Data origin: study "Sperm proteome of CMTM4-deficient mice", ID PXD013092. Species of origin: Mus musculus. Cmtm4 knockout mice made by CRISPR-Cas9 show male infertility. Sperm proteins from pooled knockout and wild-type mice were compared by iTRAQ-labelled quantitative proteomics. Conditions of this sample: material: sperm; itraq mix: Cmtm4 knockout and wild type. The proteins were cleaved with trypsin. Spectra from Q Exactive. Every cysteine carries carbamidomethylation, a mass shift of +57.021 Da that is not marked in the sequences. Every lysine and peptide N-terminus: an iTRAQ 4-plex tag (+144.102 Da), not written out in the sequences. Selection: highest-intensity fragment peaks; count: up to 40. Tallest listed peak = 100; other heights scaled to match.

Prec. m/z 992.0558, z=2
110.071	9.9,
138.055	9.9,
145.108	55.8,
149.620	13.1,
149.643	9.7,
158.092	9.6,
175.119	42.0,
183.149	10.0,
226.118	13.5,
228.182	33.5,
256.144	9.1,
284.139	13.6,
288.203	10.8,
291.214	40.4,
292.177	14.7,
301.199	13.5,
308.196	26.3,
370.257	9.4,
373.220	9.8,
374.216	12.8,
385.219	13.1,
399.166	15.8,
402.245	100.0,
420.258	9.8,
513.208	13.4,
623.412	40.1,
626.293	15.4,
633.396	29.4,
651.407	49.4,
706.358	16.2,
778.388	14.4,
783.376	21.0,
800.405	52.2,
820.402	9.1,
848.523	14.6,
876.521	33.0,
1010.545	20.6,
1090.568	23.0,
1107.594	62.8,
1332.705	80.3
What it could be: {"FSKPQPPIPWDNLR": 0.99}
Modifications: only the fixed ones; Elemental formula: C88[13C]6H143N23[15N]2O22; Calculated mass: 1982.0982 Da; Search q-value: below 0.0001; From protein: Carboxylesterase 5A (Ces5a, Q6AW46); Location: 72-85; Organism: Mus musculus; Precursor neutral mass: 1982.097 Da; Residues whose order the peaks leave open: S2-K3, P4-Q5, P7-I8, P9-D11
Ion assignments:
402.245 → y3
1332.705 → y11
1107.594 → y9
145.108 → tag ion
800.405 → y6
651.407 → b3
175.119 → y1
623.412 → a3
876.521 → b5
633.396 → b3-18
308.196 → int(PPI)
1090.568 → y9-17
783.376 → y6-17
1010.545 → y8
706.358 → int(PPIPWD)
399.166 → int(PWD)
626.293 → int(PWDNL)
292.177 → b1
848.523 → a5
284.139 → int(PW)
226.118 → int(PQ)
513.208 → int(PWDN)
385.219 → y3-17
288.203 → y2
158.092 → y1-17
370.257 → int(KP)
256.144 → int(PW-28)